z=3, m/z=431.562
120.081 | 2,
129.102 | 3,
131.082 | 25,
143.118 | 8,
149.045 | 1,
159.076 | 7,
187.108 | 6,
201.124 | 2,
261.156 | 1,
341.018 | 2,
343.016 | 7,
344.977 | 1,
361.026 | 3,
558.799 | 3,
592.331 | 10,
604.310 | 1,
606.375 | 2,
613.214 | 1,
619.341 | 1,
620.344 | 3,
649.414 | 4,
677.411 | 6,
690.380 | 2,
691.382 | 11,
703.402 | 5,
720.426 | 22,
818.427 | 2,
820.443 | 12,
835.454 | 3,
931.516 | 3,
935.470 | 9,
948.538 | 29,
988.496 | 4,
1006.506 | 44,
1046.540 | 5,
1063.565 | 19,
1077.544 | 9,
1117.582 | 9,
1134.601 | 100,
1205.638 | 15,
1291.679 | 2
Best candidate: SAADLDNRFRK 99%
Theoretical neutral mass: 1291.6633 Da
Matched intensity: 62%
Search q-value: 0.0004
Precursor neutral mass: 1291.664 Da
Fragment matches:
120.081 | 2 = imm F,
129.102 | 3 = y1-H2O,
131.082 | 25 = a2,
143.118 | 8 = ?,
149.045 | 1 = ?,
159.076 | 7 = b2,
187.108 | 6 = ?,
201.124 | 2 = ?,
261.156 | 1 = ?,
341.018 | 2 = ?,
343.016 | 7 = ?,
344.977 | 1 = ?,
361.026 | 3 = ?,
558.799 | 3 = y9-H2O++,
592.331 | 10 = ?,
604.310 | 1 = ?,
606.375 | 2 = ?,
613.214 | 1 = ?,
619.341 | 1 = ?,
620.344 | 3 = ?,
649.414 | 4 = ?,
677.411 | 6 = ?,
690.380 | 2 = ?,
691.382 | 11 = ?,
703.402 | 5 = y5-NH3,
720.426 | 22 = y5,
818.427 | 2 = y6-NH3,
820.443 | 12 = ?,
835.454 | 3 = y6,
931.516 | 3 = y7-NH3,
935.470 | 9 = ?,
948.538 | 29 = y7,
988.496 | 4 = ?,
1006.506 | 44 = ?,
1046.540 | 5 = y8-NH3,
1063.565 | 19 = y8,
1077.544 | 9 = ?,
1117.582 | 9 = y9-NH3,
1134.601 | 100 = y9,
1205.638 | 15 = y10,
1291.679 | 2 = ?

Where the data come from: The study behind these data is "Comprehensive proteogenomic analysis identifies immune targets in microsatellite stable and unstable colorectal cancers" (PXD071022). This sample is of Homo sapiens origin. The peptides were measured without protease digestion. Instrument = Orbitrap Ascend.